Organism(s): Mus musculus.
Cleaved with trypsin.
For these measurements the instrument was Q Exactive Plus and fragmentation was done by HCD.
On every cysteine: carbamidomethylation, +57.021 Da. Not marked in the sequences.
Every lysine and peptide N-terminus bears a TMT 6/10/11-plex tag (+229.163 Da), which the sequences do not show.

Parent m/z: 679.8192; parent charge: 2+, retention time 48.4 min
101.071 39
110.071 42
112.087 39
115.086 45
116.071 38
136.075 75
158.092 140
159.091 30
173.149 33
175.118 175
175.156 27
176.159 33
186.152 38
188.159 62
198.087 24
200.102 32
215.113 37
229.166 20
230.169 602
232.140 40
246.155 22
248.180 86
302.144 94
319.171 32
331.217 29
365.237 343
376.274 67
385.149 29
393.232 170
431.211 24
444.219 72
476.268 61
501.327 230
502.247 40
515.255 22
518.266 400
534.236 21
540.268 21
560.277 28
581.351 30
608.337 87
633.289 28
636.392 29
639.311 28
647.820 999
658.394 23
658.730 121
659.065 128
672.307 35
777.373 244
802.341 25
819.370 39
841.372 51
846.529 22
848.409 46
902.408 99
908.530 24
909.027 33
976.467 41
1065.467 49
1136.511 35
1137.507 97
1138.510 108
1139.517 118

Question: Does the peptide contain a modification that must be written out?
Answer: Yes, it has oxidation on M2.

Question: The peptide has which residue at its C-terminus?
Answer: Arginine, symbol R.

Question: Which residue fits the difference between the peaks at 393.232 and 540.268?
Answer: The spacing comes out at 147.036. That corresponds to methionine (M) with oxidation, residue mass 147.035.

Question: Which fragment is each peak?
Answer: 175.118 y1, 232.140 y2, 319.171 y3, 518.266 y5, 633.289 y6, 819.370 y7, 393.232 b1, 540.268 b2, 841.372 b4, 158.092 y1-NH3, 215.113 y2-NH3, 302.144 y3-NH3, 802.341 y7-NH3, 902.408 y8-CH4SO, 476.268 b2-CH4SO, 777.373 b4-CH4SO, 848.409 b5-CH4SO, 976.467 b6-CH4SO, 365.237 a1, 647.820 precursor-CH4SO 2+, 101.071 imm. Q, 112.087 imm. R-NH3, 136.075 imm. Y, 159.091 imm. W, 230.169 tag ion

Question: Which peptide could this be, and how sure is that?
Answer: YM[+15.9949]WDAQSGR 99%

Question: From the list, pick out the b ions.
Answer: b1, b2 and b4.

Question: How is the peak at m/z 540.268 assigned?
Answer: m/z: 540.268 | Ion: b2 | Description: the first 2 residues (YM), charge 1+

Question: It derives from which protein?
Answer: mRNA turnover protein 4 homolog (Mrto4, Q9D0I8), residues 206 to 214.

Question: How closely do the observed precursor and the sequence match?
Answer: Calculated m/z: 679.8217; error: -3.6 ppm.